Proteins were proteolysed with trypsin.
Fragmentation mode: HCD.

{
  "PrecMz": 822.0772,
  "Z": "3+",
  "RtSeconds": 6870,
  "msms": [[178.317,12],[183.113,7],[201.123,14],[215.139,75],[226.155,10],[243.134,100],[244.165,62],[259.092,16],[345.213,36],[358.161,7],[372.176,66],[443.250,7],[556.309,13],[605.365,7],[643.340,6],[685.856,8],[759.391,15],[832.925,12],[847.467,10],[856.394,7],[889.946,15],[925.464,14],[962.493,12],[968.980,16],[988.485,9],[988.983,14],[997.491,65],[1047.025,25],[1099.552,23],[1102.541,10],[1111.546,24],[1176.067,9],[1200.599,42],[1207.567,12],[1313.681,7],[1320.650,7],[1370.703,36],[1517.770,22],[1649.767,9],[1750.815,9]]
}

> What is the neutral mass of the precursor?
(m/z − 1.00728) × 3 = 2463.210 Da.

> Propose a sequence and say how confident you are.
IEEVGSANFFGITHDNQFITPK
Probability: 99%

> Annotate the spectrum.
243.13 = b2; 215.14 = a2; 372.18 = b3; 997.49 = y18^2; 244.17 = y2; 1200.60 = y10; 345.21 = y3; 1370.70 = y12; 1047.03 = y19^2; 1111.55 = y20^2; 1099.55 = y9; 1517.77 = y13; 968.98 = y17^2; 259.09 = int EE; 889.95 = y15^2; 759.39 = y13^2; 925.46 = y16^2; 988.98 = y18-NH3^2; 962.49 = y8; 832.93 = y14^2; 226.16 = y2-H2O; 847.47 = y7; 1102.54 = y20-H2O^2; 988.49 = y18-H2O^2; 1176.07 = y21^2; 685.86 = y12^2; 358.16 = int EEV; 605.37 = y5; 1313.68 = y11